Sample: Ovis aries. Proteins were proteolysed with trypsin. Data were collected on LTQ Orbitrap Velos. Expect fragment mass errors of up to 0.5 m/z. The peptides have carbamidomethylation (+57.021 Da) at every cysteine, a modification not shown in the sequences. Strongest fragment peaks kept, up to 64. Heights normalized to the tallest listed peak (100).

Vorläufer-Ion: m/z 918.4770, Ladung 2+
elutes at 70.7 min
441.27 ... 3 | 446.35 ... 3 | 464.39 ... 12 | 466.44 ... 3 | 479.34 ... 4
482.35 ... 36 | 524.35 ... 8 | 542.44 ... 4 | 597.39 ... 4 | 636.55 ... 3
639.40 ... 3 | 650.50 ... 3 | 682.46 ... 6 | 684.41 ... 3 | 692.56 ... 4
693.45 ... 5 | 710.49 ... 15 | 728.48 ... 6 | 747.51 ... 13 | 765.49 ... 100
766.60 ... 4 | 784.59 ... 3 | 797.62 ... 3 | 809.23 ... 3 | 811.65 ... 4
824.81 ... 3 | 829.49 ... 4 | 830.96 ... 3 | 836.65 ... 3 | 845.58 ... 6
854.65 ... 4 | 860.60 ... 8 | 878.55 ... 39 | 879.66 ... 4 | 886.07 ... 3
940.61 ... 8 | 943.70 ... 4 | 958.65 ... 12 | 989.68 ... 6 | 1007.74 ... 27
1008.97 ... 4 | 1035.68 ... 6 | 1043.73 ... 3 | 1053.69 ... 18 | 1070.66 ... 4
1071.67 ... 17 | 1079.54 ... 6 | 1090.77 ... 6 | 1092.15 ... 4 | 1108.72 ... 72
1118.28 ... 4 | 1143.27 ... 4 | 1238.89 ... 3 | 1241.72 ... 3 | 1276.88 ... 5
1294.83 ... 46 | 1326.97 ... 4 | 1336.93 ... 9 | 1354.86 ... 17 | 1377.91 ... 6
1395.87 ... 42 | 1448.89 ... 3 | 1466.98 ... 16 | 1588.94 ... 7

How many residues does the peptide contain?
Residue count: 16.

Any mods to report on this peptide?
None to report.

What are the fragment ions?
765.49	y6
1108.72	y9
1294.83	y10
1395.87	y11
878.55	y7
482.35	y4
1007.74	y8
1053.69	b10-H2O
1354.86	b12
1071.67	b10
1466.98	y12
710.49	b7-H2O
747.51	y6-H2O
464.39	y4-H2O
958.65	b9
1336.93	b12-H2O
860.60	y7-H2O
940.61	b9-H2O
524.35	b6-H2O
1588.94	b14
1090.77	y9-H2O
1377.91	y11-H2O
989.68	y8-H2O
728.48	b7
1276.88	y10-H2O
879.66	y7 isotope
811.65	b8-H2O
542.44	b6
766.60	y6 isotope
829.49	b8
1448.89	y12-H2O
650.50	y5-H2O
1043.73	a10
441.27	b5

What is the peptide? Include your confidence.
LGAQATWTELPWPHTK
Chance of being right: 0.99

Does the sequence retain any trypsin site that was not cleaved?
Missed sites: 0.

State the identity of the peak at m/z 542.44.
Identity of m/z 542.44: b6 - the first 6 residues (LGAQAT), charge 1+.

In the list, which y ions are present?
y4, y6, y7, y8, y9, y10, y11 and y12.